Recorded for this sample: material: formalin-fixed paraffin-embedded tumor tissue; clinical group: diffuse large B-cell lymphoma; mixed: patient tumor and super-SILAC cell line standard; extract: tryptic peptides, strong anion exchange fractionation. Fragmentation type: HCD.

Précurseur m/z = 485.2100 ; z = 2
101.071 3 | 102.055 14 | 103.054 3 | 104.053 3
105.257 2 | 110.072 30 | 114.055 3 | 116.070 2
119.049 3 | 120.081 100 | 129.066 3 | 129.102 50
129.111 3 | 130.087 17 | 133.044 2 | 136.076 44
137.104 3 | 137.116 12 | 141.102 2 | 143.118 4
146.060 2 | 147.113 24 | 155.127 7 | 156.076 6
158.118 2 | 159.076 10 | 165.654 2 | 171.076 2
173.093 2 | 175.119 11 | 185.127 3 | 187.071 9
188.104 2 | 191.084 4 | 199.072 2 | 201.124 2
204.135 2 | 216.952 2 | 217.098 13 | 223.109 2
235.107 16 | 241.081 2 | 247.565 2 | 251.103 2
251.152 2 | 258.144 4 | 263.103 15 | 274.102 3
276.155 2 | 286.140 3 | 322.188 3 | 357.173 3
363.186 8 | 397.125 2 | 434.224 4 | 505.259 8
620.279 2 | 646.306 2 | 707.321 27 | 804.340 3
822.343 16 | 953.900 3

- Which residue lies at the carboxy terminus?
  That is lysine (K).

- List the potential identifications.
  FDSDAASQ(deam)K
Confidence: high, 99%
Competing matches: none

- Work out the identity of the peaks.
  Imm-F at 120.081; y1-H2O at 129.102; y1-NH3 at 130.087; y1 at 147.113; AS internal at 159.076; DA internal at 187.071; a2 at 235.107; y2-H2O at 258.144; b2 at 263.103; SDA internal at 274.102; y2 at 276.155; y3 at 363.186; y4 at 434.224; y5 at 505.259; y6 at 620.279; y7 at 707.321; y8-H2O at 804.340; y8 at 822.343

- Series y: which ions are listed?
  y1, y2, y3, y4, y5, y6, y7 and y8.